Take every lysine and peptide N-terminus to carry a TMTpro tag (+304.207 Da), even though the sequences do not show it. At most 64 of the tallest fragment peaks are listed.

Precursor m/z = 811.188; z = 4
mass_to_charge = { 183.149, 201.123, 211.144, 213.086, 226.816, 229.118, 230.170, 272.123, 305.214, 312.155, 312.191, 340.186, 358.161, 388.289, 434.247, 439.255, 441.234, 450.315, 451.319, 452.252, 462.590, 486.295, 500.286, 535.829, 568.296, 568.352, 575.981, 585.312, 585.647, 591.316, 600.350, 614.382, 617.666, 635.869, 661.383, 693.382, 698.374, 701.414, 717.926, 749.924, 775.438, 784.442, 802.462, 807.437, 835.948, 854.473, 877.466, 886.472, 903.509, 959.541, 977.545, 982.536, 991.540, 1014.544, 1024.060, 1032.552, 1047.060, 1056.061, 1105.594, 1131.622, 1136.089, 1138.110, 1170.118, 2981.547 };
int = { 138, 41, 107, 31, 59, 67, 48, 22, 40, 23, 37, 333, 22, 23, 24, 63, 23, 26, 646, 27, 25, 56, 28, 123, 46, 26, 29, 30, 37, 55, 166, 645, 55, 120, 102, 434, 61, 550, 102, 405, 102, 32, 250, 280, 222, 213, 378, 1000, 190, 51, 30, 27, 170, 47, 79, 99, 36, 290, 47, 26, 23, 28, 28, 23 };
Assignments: 451.319 y1+ | 614.382 y2+ | 701.414 y3+ | 802.462 y4+ | 903.509 y5+ | 1032.552 y6+ | 1131.622 y7+ | 1136.089 y18++ | 698.374 y20++++ | 452.252 b1+ | 486.295 b3++ | 535.829 b4++ | 600.350 b5++ | 635.869 b6++ | 693.382 b7++ | 749.924 b8++ | 807.437 b9++ | 835.948 b10++ | 886.472 b11++ | 991.540 b13++ | 1056.061 b14++ | 1105.594 b15++ | 1170.118 b16++ | 1014.544 y6-H2O+ | 877.466 b11-H2O++ | 982.536 b13-H2O++ | 1047.060 b14-H2O++ | 183.149 internal-PI-CO | 201.123 internal-VE-CO | 211.144 internal-PI | 229.118 internal-VE | 312.191 internal-TPI | 340.186 internal-PIE | 358.161 internal-EVE | 439.255 internal-PIEV | 441.234 internal-TPIE | 568.296 internal-PIEVE | 305.214 intact tag
Top candidate: M[Oxidation]SKVEADLN[Deamidated]GTPIEVETTSYK
Probability: 0.99
Competing matches: none found
Modifications: oxidation on M1 and deamidation on N9
Elemental formula: C123[13C]21H236N26[15N]6O48S
Calculated monoisotopic mass: 3240.7257 Da
Explained intensity: 85%
Backbone bonds with an ion: 18 of 20
Protein match: Major outer membrane protein (Bd0427, Q6MQN4)
Residues the ladder does not order: S2-K3, P12-I13

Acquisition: Digestion was done with trypsin. The mass spectrometer used for acquisition was Orbitrap Fusion Lumos.